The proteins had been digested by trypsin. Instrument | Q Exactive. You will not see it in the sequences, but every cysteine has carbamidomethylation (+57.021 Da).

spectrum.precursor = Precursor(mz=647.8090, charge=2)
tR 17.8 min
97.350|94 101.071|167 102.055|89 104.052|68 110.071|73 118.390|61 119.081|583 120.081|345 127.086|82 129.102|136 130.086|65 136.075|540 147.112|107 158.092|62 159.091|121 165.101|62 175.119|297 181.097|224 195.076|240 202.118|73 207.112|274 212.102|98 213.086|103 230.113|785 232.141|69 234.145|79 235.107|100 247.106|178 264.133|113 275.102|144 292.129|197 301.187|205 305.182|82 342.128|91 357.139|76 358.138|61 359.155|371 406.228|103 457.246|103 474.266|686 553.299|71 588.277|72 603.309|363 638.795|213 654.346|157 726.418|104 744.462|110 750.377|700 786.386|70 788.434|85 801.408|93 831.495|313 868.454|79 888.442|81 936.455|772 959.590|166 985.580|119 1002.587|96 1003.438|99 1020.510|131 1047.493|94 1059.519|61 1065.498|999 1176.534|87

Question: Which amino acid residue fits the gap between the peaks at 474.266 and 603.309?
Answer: Between the peaks lies a gap of 129.043, matching glutamate (E), for which the residue mass is 129.043.

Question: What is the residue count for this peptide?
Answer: 10 residues long.

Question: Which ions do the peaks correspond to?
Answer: 175.119 [y1+] | 474.266 [y4+] | 603.309 [y5+] | 750.377 [y6+] | 936.455 [y7+] | 1065.498 [y8+] | 230.113 [b2+] | 359.155 [b3+] | 158.092 [y1-NH3+] | 1047.493 [y8-H2O+] | 1176.534 [y9-NH3+] | 588.277 [y9-H2O++] | 212.102 [b2-H2O+] | 213.086 [b2-NH3+] | 342.128 [b3-NH3+] | 202.118 [a2+] | 638.795 [precursor-H2O++] | 101.071 [imm. Q] | 102.055 [imm. E] | 120.081 [imm. F] | 159.091 [imm. W]

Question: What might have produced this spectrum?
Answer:
  TQEWFEPTTR | very strong, 99%

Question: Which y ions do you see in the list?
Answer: y1, y4, y5, y6, y7 and y8.

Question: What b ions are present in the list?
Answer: b2 and b3.

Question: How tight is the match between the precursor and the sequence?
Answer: The theoretical m/z is 647.8068, which gives an error of +3.5 ppm.

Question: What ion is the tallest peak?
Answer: The identity of the m/z 1065.498 peak is y8+: the last 8 residues (EWFEPTTR), charge 1+.